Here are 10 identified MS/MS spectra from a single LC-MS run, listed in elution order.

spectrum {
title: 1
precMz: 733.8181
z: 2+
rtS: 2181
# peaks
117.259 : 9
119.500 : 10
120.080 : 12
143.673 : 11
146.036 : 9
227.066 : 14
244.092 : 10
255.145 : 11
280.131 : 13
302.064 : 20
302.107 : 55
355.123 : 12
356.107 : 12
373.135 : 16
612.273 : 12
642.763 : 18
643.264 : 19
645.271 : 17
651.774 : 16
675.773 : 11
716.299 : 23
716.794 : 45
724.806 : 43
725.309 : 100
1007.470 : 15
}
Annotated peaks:
* 725.31 = p-NH3^2
* 724.81 = p-H2O^2
* 643.26 = b11-NH3^2 iso1
* 642.76 = b11-NH3^2
* 645.27 = y5
* 373.14 = b3
* 1007.47 = y8
* 227.07 = b2-NH3
* 280.13 = y2
* 355.12 = b3-H2O
* 612.27 = y10^2
* 356.11 = b3-NH3
* 120.08 = immonium F
* 244.09 = b2
Likeliest peptide: QDESSFKHNNNF (prob. 90%)
Formula: C62H87N19O23
Calculated mass: 1465.6222 Da
Backbone bonds with an ion: 5 of 11

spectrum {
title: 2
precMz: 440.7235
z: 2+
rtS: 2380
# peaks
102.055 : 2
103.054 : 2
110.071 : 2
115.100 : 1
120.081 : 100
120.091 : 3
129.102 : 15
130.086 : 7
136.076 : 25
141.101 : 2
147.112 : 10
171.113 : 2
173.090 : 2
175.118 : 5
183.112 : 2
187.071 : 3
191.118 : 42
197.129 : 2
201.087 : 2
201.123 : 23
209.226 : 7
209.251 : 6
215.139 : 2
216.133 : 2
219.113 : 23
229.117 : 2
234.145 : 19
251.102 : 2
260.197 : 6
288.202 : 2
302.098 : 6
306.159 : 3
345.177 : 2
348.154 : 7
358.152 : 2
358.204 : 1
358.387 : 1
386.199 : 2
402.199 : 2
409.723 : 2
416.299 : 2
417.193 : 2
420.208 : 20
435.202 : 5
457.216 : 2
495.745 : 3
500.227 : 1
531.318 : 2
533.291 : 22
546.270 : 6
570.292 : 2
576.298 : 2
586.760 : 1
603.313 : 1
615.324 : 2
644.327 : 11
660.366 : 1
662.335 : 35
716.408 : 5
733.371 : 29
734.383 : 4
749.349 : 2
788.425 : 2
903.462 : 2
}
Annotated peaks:
* 120.08 = immonium F
* 191.12 = a2
* 662.34 = y6
* 733.37 = y7
* 219.11 = b2
* 533.29 = y5
* 420.21 = y4
* 234.15 = y2
* 129.10 = y1-H2O
* 644.33 = y6-H2O
* 147.11 = y1
* 130.09 = y1-NH3
* 348.15 = b3
* 187.07 = int GE
* 201.09 = int AE
* 345.18 = y3-H2O
* 216.13 = y2-H2O
* 173.09 = int AE-CO
* 171.11 = int IG
* 402.20 = y4-H2O
* 102.06 = immonium E
Likeliest peptide: FAEIGESK (prob. 99%)
Formula: C39H61N9O14
Calculated mass: 879.4338 Da
Backbone bonds with an ion: 6 of 7

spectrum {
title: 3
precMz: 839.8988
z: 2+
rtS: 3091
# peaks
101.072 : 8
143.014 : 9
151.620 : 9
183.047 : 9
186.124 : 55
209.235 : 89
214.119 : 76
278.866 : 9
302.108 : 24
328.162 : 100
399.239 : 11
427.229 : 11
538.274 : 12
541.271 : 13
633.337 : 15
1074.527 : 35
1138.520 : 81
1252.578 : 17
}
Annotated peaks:
* 328.16 = b3
* 1138.52 = y10
* 214.12 = b2
* 186.12 = a2
* 1074.53 = y10-CH4SO
* 1252.58 = y11
* 541.27 = b5
* 538.27 = y4
* 399.24 = a4
* 427.23 = b4
Likeliest peptide: VNNVNPGPTM[Oxidation]TPM[Oxidation]FK (prob. 90%)
Formula: C72H115N19O23S2
Calculated mass: 1677.7855 Da
Backbone bonds with an ion: 5 of 14

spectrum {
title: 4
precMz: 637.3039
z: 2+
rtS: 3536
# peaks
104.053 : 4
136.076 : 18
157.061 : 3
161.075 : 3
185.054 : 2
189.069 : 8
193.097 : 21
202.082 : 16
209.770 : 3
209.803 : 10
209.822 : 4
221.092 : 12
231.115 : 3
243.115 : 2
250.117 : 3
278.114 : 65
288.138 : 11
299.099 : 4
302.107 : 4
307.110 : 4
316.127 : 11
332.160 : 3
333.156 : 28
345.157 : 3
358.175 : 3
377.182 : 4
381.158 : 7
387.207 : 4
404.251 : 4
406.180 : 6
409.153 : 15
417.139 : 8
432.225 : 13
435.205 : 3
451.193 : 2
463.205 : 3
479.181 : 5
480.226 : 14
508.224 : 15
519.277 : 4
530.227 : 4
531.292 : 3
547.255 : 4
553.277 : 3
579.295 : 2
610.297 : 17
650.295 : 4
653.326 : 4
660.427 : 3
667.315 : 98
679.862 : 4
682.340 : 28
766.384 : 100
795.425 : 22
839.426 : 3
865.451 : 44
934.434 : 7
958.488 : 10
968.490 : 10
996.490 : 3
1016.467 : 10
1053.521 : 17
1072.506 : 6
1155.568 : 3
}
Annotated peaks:
* 766.38 = y8
* 667.32 = y7
* 278.11 = b3
* 865.45 = y9
* 193.10 = a2
* 136.08 = immonium Y
* 610.30 = y6
* 1053.52 = y11
* 409.15 = b4
* 508.22 = b5
* 480.23 = a5
* 221.09 = b2
* 288.14 = int GMV
* 189.07 = int GM
* 381.16 = a4
* 387.21 = int GMVV
* 104.05 = immonium M
* 650.30 = y7-NH3
* 250.12 = a3
* 553.28 = y5
* 231.12 = int MV
* 996.49 = y10
* 161.08 = int GM-CO
Likeliest peptide: GYGMVVGGGTYGR (prob. 99%)
Formula: C55H84N16O17S
Calculated mass: 1272.5921 Da
Backbone bonds with an ion: 7 of 12
Likely also present: SNNYIYDGSLK (2+, m/z 637.30): b2 202.08, b3 316.13, y4 404.25, y5 519.28, y6 682.34, y7 795.43, y8 958.49

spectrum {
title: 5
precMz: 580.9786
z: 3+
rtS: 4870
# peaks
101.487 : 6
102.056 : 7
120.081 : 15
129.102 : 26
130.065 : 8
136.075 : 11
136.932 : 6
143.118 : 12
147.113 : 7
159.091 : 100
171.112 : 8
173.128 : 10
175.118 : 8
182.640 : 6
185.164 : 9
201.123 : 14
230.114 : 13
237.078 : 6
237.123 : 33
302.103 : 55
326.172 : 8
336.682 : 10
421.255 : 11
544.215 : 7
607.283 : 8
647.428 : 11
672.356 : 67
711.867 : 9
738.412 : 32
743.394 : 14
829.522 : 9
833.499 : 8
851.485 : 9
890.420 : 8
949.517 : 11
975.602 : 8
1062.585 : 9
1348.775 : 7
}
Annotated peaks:
* 672.36 = y6
* 738.41 = b7
* 129.10 = y1-H2O
* 120.08 = b2-H2O^2
* 743.39 = y7
* 336.68 = y6^2
* 890.42 = y8
* 326.17 = int PDL
* 102.06 = immonium E
* 147.11 = y1
Likeliest peptide: KQPDLVGIM[Oxidation]APGIEEK (prob. 90%)
Formula: C76H129N19O25S
Calculated mass: 1739.9128 Da
Backbone bonds with an ion: 5 of 15

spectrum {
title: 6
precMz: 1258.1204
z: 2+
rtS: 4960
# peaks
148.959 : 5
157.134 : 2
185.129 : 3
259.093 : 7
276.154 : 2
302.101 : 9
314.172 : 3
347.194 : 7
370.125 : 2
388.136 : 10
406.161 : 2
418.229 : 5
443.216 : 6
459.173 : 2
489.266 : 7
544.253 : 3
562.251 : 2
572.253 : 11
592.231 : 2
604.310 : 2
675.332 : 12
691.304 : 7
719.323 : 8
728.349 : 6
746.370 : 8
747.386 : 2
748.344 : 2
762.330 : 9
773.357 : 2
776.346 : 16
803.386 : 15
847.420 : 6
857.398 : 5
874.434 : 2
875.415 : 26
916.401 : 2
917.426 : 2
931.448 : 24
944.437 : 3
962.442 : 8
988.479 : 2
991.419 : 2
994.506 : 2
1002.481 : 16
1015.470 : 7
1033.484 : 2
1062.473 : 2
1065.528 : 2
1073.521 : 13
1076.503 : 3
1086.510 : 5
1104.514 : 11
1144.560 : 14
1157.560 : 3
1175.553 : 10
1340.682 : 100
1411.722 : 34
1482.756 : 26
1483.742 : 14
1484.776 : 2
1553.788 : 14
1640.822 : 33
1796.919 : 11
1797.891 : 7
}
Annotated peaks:
* 1340.68 = y16
* 1411.72 = y17
* 1640.82 = y20
* 875.42 = b8
* 1482.76 = y18
* 931.45 = y11
* 776.35 = b7
* 1002.48 = y12
* 803.39 = y9
* 1144.56 = y14
* 1553.79 = y19
* 1073.52 = y13
* 675.33 = y7
* 1104.51 = b11
* 1796.92 = y22
* 572.25 = b5
* 388.14 = int EEE
* 1175.55 = b12
* 962.44 = b9
* 746.37 = y8
* 719.32 = b6
* 1015.47 = b10-H2O
* 489.27 = y5
* 347.19 = y3
* 259.09 = int EE
* 443.22 = b4
* 847.42 = a8
* 728.35 = y8-H2O
* 418.23 = y4
* 1086.51 = b11-H2O
* 857.40 = b8-H2O
* 185.13 = b2
* 944.44 = b9-H2O
* 314.17 = b3
* 1157.56 = b12-H2O
* 276.15 = y2
* 157.13 = a2
* 370.13 = int EEE-H2O
* 1033.48 = b10
* 406.16 = int EEF
* 874.43 = y10
Likeliest peptide: AIEEEFGVSAAAPVAAAGAGAGEAAAEK (prob. 99%)
Formula: C108H171N29O40
Calculated mass: 2514.2238 Da
Backbone bonds with an ion: 23 of 27

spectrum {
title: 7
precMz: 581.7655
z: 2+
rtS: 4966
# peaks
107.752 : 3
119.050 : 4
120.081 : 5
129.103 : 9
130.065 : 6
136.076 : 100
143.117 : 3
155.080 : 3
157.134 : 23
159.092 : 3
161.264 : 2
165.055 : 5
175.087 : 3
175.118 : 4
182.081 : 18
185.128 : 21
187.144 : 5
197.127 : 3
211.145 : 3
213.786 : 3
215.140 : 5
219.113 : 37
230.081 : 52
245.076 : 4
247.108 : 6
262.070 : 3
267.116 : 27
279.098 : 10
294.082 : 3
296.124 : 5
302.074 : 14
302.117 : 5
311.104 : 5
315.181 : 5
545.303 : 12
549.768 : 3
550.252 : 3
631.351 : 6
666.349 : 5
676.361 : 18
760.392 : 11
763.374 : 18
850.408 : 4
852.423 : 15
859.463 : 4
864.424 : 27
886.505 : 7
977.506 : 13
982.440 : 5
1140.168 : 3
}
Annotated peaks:
* 136.08 = immonium Y
* 182.08 = y1
* 852.42 = y6
* 279.10 = y2-NH3
* 247.11 = b2-CH4SO
* 311.10 = b2
* 296.12 = y2
* 666.35 = y5
* 982.44 = y7-NH3
* 159.09 = immonium W
* 549.77 = p-CH4SO^2
Likeliest peptide: YM[Oxidation]WKLENY (prob. 99%)
Formula: C55H75N11O15S
Calculated mass: 1161.5165 Da
Backbone bonds with an ion: 4 of 7

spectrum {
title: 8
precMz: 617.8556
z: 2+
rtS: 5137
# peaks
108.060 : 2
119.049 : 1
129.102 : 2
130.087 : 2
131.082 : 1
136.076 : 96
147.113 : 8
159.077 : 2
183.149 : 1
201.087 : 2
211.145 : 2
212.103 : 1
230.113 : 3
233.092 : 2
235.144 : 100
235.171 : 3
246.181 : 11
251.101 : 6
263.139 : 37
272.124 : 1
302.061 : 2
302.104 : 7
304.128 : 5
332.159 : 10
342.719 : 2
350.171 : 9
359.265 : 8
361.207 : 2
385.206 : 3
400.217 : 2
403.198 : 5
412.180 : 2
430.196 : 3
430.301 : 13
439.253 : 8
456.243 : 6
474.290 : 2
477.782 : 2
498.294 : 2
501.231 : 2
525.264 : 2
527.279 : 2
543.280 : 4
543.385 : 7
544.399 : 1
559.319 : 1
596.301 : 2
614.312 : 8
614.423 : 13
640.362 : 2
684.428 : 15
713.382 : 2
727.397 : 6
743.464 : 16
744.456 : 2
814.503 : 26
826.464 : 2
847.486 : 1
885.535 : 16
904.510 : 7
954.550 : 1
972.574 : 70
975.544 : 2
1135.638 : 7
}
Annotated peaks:
* 235.14 = a2
* 136.08 = immonium Y
* 972.57 = y10
* 263.14 = b2
* 814.50 = y8
* 885.54 = y9
* 743.46 = y7
* 614.42 = y6
* 430.30 = y4
* 246.18 = y2
* 332.16 = b3-H2O
* 350.17 = b3
* 147.11 = y1
* 359.27 = y3
* 543.39 = y5
* 1135.64 = y11
* 251.10 = int YS
* 403.20 = b4-H2O
* 230.11 = int SAA
* 385.21 = int AEAI
* 233.09 = int YS-H2O
* 130.09 = y1-NH3
* 129.10 = y1-H2O
* 159.08 = int SA
* 477.78 = y10-H2O^2
* 201.09 = int AE
* 272.12 = int AAE
* 212.10 = int SAA-H2O
* 559.32 = y11-H2O^2
* 131.08 = int SA-CO
Likeliest peptide: VYSAAEAIALVK (prob. 99%)
Formula: C57H95N13O17
Calculated mass: 1233.6969 Da
Backbone bonds with an ion: 11 of 11

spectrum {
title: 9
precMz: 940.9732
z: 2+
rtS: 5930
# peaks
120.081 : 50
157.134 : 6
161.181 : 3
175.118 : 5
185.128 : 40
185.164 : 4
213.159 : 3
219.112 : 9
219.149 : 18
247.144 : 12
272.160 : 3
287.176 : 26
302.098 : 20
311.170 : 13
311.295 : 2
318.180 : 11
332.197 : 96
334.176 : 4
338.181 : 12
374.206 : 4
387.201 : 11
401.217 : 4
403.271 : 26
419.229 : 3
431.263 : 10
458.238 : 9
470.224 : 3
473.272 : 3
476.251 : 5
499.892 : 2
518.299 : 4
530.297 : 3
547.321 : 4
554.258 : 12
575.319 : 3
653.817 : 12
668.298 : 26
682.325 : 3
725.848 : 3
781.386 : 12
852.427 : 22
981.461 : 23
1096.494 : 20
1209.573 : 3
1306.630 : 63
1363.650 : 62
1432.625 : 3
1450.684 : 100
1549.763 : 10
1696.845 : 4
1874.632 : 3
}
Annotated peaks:
* 1450.68 = y13
* 332.20 = b3
* 1306.63 = y11
* 1363.65 = y12
* 120.08 = immonium F
* 185.13 = b2
* 668.30 = y5
* 403.27 = a4
* 981.46 = y8
* 852.43 = y7
* 1096.49 = y9
* 219.15 = int FV-CO
* 781.39 = y6
* 247.14 = int FV
* 653.82 = y11^2
* 338.18 = y2
* 554.26 = y4
* 318.18 = int AFV
* 1549.76 = y14
* 431.26 = b4
* 219.11 = int AF
* 157.13 = a2
* 175.12 = y1
* 547.32 = a6
* 518.30 = b5
* 334.18 = int FVS
* 682.33 = y12^2
* 575.32 = b6
* 1209.57 = y10
* 725.85 = y13^2
Likeliest peptide: IAFVSGPLDEAINSEYR (prob. 99%)
Formula: C84H129N21O28
Calculated mass: 1879.9316 Da
Backbone bonds with an ion: 14 of 16

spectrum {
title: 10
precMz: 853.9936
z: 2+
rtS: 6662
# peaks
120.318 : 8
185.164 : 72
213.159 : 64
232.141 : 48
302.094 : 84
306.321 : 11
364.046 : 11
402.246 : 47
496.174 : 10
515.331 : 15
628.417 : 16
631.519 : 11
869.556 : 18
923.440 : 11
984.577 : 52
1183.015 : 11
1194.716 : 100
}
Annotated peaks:
* 1194.72 = y11
* 185.16 = a2
* 213.16 = b2
* 984.58 = y9
* 232.14 = y2
* 402.25 = y4
* 869.56 = y8
* 628.42 = y6
* 515.33 = y5
Likeliest peptide: VIADNPIDLQLLGIGR (prob. 99%)
Formula: C76H131N21O23
Calculated mass: 1705.9727 Da
Backbone bonds with an ion: 8 of 15

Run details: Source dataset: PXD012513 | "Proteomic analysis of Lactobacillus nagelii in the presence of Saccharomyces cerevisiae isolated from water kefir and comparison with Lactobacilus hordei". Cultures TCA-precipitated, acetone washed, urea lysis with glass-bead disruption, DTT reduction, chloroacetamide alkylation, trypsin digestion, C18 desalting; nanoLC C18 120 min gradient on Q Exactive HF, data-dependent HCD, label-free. Sample details: organism: Liquorilactobacillus hordei; strain: TMW 1.1822; material: whole culture cells; treatment: none (single culture); time: 10 hour; medium: water kefir medium. Proteins were digested with trypsin. MS instrument: Q Exactive HF | fragmentation: HCD.